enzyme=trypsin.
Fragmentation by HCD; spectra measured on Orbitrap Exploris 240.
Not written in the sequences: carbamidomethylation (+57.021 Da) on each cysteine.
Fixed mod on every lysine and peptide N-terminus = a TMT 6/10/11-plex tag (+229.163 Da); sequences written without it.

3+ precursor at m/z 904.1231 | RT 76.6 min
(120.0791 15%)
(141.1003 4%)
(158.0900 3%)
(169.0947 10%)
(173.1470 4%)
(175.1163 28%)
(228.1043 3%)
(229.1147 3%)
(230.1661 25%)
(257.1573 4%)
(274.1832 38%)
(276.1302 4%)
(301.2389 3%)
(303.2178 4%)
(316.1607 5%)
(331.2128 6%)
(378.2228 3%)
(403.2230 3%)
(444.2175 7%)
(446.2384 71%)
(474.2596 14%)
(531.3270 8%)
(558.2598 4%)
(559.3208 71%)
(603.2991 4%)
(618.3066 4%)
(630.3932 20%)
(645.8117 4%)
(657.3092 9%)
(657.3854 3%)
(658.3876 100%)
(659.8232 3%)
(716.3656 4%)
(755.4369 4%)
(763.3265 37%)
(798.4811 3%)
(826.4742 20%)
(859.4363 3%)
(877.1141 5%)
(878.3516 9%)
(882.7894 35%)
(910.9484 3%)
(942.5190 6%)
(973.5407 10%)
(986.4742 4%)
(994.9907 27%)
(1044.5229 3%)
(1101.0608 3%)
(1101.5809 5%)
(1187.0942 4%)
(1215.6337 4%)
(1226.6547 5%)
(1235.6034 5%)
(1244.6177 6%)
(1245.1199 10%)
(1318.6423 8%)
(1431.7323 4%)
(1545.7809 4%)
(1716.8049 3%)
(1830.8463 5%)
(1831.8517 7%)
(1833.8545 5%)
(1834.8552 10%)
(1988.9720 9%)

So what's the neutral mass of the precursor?
With 1.00728 as the proton mass, (m/z − 1.00728) × 3 = 2709.347 Da.

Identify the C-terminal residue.
The residue is arginine (R).

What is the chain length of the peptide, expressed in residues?
Residue count: 19.

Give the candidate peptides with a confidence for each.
{"TDLVPAFQNLM(+15.99)KDCEAEVR": "99%"}

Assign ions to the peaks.
* 658.3876 = b4
* 446.2384 = b2
* 559.3208 = b3
* 274.1832 = y2
* 763.3265 = y6
* 882.7894 = precursor-CH4SO+++
* 175.1163 = y1
* 230.1661 = whole tag
* 630.3932 = a4
* 826.4742 = b6
* 120.0791 = immonium F
* 474.2596 = y4
* 169.0947 = PA internal
* 973.5407 = b7
* 1988.9720 = y15-CH4SO
* 878.3516 = y7
* 1318.6423 = y9-CH4SO
* 531.3270 = a3
* 444.2175 = PAFQ internal
* 331.2128 = b1
* 1235.6034 = y8
* 316.1607 = PAF internal
* 603.2991 = y5
* 276.1302 = FQ internal
* 558.2598 = PAFQN internal
* 303.2178 = a1
* 618.3066 = y8++
* 141.1003 = PA-CO internal
* 1431.7323 = y10-CH4SO
* 755.4369 = b5
* 1215.6337 = b9
* 257.1573 = y2-NH3
* 798.4811 = a6
* 229.1147 = DL internal
* 158.0900 = y1-NH3
* 403.2230 = y3

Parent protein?
Serine/threonine-protein phosphatase 2A 65 kDa regulatory subunit A alpha isoform (Ppp2r1a, Q76MZ3), residues 281 to 299.

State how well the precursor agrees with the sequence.
That is an error of -14.6 ppm, since the calculated m/z is 904.1363.